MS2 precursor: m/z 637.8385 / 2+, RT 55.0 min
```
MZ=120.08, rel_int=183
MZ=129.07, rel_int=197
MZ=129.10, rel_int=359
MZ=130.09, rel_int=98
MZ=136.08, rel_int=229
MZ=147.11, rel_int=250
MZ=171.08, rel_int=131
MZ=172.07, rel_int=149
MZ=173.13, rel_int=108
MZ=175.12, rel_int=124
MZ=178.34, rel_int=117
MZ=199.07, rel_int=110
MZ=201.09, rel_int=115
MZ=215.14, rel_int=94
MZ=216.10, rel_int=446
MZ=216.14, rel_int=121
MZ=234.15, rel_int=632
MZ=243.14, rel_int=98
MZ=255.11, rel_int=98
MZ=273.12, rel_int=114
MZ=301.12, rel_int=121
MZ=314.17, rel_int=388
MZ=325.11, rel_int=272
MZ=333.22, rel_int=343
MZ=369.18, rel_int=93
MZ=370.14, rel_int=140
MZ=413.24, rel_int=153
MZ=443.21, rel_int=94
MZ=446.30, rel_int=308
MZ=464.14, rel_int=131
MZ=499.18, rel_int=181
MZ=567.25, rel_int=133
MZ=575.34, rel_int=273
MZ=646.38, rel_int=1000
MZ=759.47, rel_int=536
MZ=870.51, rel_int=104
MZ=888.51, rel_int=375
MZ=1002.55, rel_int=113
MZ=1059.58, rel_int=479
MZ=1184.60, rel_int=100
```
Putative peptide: TNGNEIAELVSK
Reliability: 0.99
Modifications: none
Formula: C53H91N15O21
Monoisotopic mass: 1273.6514 Da
Precursor error: +8.7 ppm
Share of listed intensity explained: 80%
Backbone bonds with an ion: 10 of 11
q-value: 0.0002
Order not shown by the fragments: T1-N2
What each peak is: [(129.10, "y1-H2O"), (130.09, "y1-NH3"), (147.11, "y1"), (172.07, "NG internal"), (199.07, "b2-NH3"), (201.09, "AE internal"), (215.14, "EI-CO internal"), (216.10, "b2"), (216.14, "y2-H2O"), (234.15, "y2"), (243.14, "EI internal"), (255.11, "b3-H2O"), (273.12, "b3"), (301.12, "GNE internal"), (314.17, "EIA internal"), (333.22, "y3"), (370.14, "b4-NH3"), (413.24, "AELV internal"), (443.21, "EIAE internal"), (446.30, "y4"), (499.18, "b5-NH3"), (575.34, "y5"), (646.38, "y6"), (759.47, "y7"), (870.51, "y8-H2O"), (888.51, "y8"), (1002.55, "y9"), (1059.58, "y10")]

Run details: Digested with trypsin. Spectra were recorded on Orbitrap Fusion Lumos using HCD fragmentation.